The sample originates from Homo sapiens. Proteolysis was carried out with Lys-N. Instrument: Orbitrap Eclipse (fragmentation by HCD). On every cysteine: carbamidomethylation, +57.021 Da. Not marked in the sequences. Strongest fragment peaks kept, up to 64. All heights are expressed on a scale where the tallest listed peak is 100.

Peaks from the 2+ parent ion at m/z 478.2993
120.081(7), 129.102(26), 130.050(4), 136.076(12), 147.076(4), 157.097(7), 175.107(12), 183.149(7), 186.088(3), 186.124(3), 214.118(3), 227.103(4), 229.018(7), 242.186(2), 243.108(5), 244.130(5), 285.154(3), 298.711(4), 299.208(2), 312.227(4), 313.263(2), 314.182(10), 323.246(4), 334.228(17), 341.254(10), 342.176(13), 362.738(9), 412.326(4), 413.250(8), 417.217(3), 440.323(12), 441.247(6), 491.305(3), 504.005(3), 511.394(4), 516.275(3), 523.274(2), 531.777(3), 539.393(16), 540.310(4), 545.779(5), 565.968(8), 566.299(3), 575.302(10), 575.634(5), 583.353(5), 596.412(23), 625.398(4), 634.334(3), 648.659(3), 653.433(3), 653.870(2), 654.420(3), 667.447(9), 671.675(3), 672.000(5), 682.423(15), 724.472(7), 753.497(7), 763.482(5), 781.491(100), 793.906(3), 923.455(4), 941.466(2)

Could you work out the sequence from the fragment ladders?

A precursor at m/z 478.2993 with charge 2+ means a neutral mass of 954.584 Da.

Beginning at a proton (1.007), read the b ions from the N-terminus:
b2 242.186: +241.179 = a gap that may be K + L/I (this step gives no order)
b3 341.254: +99.068 = V
b4 440.323: +99.069 = V
b5 539.393: +99.070 = V
b6 596.412: +57.019 = G
b7 667.447: +71.035 = A
b8 724.472: +57.025 = G
b9 781.491: +57.019 = G
From the last b ion to the whole peptide (MH+, less water): 156.09 = a gap that may be R, or G + V (this step gives no order)

The steps fix <gap 241.179>VVVGAGG<gap 156.09>, where a mass stands for residues that they leave open.

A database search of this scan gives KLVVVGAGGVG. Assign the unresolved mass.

KL accounts for the 241.179 gap (calc. 241.179).
VG accounts for the 156.09 gap (calc. 156.090).
The peptide's calculated mass is 954.586 Da.

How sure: high
Peak assignments: y2-18 at 157.097 | y2 at 175.107 | internal-GAG at 186.088 | y3-18 at 214.118 | b2 at 242.186 | internal-GAGG at 243.108 | internal-VGAG at 285.154 | b6^2 at 298.711 | internal-LVV at 312.227 | a3 at 313.263 | b3-18 at 323.246 | b7^2 at 334.228 | b3 at 341.254 | b8^2 at 362.738 | a4 at 412.326 | b4 at 440.323 | a5 at 511.394 | y7 at 516.275 | b5 at 539.393 | b6 at 596.412 | b7 at 667.447 | b8 at 724.472 | a9 at 753.497 | b9-18 at 763.482 | b9 at 781.491